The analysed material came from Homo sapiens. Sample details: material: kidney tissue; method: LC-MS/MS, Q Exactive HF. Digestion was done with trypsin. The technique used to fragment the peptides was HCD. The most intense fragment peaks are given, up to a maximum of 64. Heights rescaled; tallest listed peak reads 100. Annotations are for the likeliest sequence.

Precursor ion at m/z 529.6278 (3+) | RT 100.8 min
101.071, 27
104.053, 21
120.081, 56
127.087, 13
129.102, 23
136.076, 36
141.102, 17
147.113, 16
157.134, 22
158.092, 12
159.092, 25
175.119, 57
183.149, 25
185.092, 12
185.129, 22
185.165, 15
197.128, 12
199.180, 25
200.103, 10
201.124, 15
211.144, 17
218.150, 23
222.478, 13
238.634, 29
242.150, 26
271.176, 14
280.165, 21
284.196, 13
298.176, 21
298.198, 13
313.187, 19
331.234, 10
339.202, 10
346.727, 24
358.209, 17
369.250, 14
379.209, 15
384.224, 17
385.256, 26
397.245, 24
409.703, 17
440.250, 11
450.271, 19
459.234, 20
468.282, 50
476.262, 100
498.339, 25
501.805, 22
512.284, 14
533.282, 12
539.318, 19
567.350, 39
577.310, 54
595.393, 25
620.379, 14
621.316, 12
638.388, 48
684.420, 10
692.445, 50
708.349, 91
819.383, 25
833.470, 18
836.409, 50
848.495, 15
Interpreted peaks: 476.262 y4; 708.349 y6; 175.119 y1; 120.081 Imm-F; 577.310 y5; 836.409 y7; 468.282 b5; 638.388 b7; 567.350 b6; 238.634 y4(2+); 101.071 Imm-Q; 242.150 int. LQ; 819.383 y7-NH3; 397.245 b4; 185.129 int. AL; 157.134 int. AL-CO; 298.176 b3; 104.053 Imm-M; 280.165 b3-H2O; 459.234 y4-NH3; 313.187 int. ALQ; 450.271 b5-H2O; 409.703 y7-H2O(2+); 379.209 y3; 201.124 int. SL; 620.379 b7-H2O; 369.250 a4; 284.196 int. LVA; 185.092 b2; 158.092 y1-NH3
First choice: PSLVAVALQMTPGFR
Certainty: very high
Modifications: none | Theoretical neutral mass: 1585.8650 Da | Error: -2.2 ppm | Share of listed intensity explained: 60% | Protein match: Dihydroxyacetone phosphate acyltransferase (GNPAT, O15228) | Order not fixed by the main ion series: P1-S2, G13-F14